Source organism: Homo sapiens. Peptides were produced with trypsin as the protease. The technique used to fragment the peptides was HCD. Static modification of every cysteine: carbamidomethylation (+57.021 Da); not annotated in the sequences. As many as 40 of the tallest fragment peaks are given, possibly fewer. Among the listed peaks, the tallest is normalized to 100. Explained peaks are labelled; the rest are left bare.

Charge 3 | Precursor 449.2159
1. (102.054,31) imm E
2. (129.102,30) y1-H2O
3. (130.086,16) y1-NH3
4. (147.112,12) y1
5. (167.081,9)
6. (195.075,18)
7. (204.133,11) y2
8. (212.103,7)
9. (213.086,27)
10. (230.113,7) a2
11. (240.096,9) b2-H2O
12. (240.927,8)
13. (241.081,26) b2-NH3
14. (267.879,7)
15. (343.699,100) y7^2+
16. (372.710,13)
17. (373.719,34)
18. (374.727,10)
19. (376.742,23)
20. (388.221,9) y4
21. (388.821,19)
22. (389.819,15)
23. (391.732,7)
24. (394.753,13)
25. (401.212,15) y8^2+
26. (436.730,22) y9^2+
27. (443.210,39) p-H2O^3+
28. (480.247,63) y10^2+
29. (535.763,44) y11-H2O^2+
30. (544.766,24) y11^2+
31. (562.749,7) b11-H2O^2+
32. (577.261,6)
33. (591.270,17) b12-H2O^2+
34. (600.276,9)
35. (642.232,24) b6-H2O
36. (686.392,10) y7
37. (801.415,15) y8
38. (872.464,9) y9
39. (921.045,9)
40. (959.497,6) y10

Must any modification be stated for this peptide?
No.

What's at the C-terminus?
The residue is lysine (K).

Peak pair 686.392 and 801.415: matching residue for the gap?
It works out to 115.023, which fits aspartate (D) (residue mass 115.027).

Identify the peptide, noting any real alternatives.
QEESADARAPSGK
Match confidence: confident

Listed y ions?
y1, y2, y4, y7, y8, y9, y10 and y11.

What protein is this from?
Protein flightless-1 homolog (FLII, Q13045), residues 460 to 472.

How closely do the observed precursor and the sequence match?
Theoretical m/z = 449.2163, thus error = -0.8 ppm.